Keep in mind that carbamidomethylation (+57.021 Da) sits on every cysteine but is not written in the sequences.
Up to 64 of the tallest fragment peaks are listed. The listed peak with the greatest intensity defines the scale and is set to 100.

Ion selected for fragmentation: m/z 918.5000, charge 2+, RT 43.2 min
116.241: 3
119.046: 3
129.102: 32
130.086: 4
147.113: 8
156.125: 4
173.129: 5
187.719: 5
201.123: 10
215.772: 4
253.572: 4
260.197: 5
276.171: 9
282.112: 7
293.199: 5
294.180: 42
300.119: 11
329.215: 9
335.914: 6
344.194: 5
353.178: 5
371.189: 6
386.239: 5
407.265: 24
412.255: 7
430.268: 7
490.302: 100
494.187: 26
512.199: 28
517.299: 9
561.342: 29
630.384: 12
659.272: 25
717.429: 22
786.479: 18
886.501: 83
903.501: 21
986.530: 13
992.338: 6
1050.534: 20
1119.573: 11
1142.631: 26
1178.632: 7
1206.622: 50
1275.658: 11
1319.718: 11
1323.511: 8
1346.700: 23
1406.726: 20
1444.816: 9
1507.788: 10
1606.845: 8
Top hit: KTVTSLGVM(+15.99)ADGVAPVFK (secure)
Mods: oxidation on M9
Elemental formula: C82H138N20O25S
Calculated monoisotopic mass: 1834.9863 Da
Bonds covered: 12 of 17
Organism: Homo sapiens
Order not fixed by the main ion series: K1-T2, G7-V8, A10-D11, G12-V13, P15-V16
Assigned peaks: 490.302 [y4] | 886.501 [precursor-CH4SO++] | 1206.622 [y12] | 294.180 [y2] | 129.102 [y1-H2O] | 561.342 [y5] | 1346.700 [b14] | 717.429 [y7] | 903.501 [y9] | 1050.534 [y10] | 1406.726 [y14] | 786.479 [b8] | 986.530 [b10-H2O] | 630.384 [b6] | 1319.718 [y13] | 1119.573 [b11] | 1275.658 [b13] | 1507.788 [y15] | 201.123 [int TV] | 276.171 [y2-H2O] | 329.215 [b3] | 517.299 [b5] | 147.113 [y1] | 1606.845 [y16] | 430.268 [b4] | 412.255 [b4-H2O] | 173.129 [int TV-CO] | 130.086 [y1-NH3]

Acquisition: The sample material stems from Homo sapiens. The method of fragmentation was HCD.